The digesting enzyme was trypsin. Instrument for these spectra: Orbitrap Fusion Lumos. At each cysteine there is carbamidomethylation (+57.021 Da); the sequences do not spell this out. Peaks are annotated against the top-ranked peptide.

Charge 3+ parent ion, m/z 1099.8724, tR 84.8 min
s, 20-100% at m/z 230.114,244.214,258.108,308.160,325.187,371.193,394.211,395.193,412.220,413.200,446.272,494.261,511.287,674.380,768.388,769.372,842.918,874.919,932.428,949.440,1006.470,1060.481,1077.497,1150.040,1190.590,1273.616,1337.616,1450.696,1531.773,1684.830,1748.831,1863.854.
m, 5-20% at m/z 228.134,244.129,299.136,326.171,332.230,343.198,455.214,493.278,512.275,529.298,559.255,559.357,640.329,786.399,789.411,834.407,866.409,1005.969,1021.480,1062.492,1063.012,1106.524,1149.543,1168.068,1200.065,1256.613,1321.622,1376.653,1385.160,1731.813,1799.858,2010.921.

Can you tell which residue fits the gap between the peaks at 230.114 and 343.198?
The match is leucine or isoleucine (L/I): gap 113.084, residue mass 113.084.

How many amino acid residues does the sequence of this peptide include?
It has 29 residues.

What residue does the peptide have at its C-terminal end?
Lysine, K.

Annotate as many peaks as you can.
internal-VQ at 228.134, b2+ at 230.114, internal-QE at 258.108, internal-PNS at 299.136, b3-H2O+ at 325.187, b3-NH3+ at 326.171, y3+ at 332.230, b3+ at 343.198, internal-QEL at 371.193, b4-H2O+ at 412.220, b4-NH3+ at 413.200, y4+ at 446.272, b5-H2O+ at 511.287, b5-NH3+ at 512.275, b5+ at 529.298, internal-PNSLM[Oxidation] at 559.255, y5+ at 559.357, b6-NH3+ at 640.329, y6+ at 674.380, b7-H2O+ at 768.388, y13++ at 769.372, b7+ at 786.399, y7+ at 789.411, y15-CH4SO++ at 842.918, y15-NH3++ at 866.409, y15++ at 874.919, y16++ at 932.428, y8+ at 949.440, y17++ at 1005.969, y17++ 13C at 1006.470, y9-NH3+ at 1060.481, y9+ at 1077.497, y20++ at 1149.543, y20++ 13C at 1150.040, y21-CH4SO++ at 1168.068, y10+ at 1190.590, y21++ at 1200.065, y22++ at 1256.613, y11-CH4SO+ at 1273.616, y11+ at 1337.616, y24-NH3++ at 1376.653, y24++ at 1385.160, y12+ at 1450.696, b14-H2O+ at 1531.773, y15-CH4SO+ at 1684.830, y15-NH3+ at 1731.813, y15+ at 1748.831, y16-CH4SO+ at 1799.858, y16+ at 1863.854, y17+ at 2010.921

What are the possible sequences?
QTLSVQELTSSLFDPNSLM[Oxidation]IQCDDINKGK
Match probability: 99%

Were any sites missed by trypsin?
The peptide has 1, after K27.

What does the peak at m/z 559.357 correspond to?
The identity of the m/z 559.357 peak is y5+: the last 5 residues (INKGK), charge 1+.

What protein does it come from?
Tubulin alpha chain (A-TUB, P31017), residues 289 to 317; the same sequence is also encoded elsewhere (other genes: 1).

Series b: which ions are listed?
b2, b3, b5 and b7.